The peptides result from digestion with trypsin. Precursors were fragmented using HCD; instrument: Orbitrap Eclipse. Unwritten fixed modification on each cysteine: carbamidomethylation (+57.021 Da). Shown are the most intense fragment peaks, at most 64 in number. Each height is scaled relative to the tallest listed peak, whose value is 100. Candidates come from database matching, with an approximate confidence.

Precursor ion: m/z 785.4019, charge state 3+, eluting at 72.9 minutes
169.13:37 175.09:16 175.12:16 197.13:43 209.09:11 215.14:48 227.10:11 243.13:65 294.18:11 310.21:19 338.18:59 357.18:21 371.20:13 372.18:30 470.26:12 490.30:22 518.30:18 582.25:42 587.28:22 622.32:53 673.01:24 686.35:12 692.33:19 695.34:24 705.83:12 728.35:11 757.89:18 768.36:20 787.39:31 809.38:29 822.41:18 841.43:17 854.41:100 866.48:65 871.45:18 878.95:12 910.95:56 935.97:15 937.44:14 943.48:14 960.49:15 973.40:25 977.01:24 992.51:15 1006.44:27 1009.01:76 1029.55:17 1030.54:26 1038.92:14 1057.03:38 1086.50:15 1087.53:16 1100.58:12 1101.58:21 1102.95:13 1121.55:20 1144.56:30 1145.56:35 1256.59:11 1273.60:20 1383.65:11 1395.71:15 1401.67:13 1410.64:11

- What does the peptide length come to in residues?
  Peptide length = 22 residues.

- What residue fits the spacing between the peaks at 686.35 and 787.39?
  Subtraction gives 101.04, which matches the residue mass of threonine (T) (101.05).

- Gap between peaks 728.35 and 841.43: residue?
  Delta = 113.08; match: leucine or isoleucine (L/I) (residue mass 113.08).

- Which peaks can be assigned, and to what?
  371.20 y_3 +HSK | 587.28 y_5 +TD | 686.35 y_6 +V | 787.39 y_7 +T | 943.48 y_9 +GV | 1144.56 y_12 +GGS | 243.13 b_2 +IE | 372.18 b_3 +E | 728.35 b_6 +LEN | 841.43 b_7 +L | 1383.65 y_14-NH3 | 692.33 y_14-NH3 2+ | 215.14 a_2 | 357.18 int(LEN) | 470.26 int(LENL) | 1145.56 y_12 isotope

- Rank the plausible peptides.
  IEELENLLQQGGSGVTVTDHSK
Posterior probability: 0.99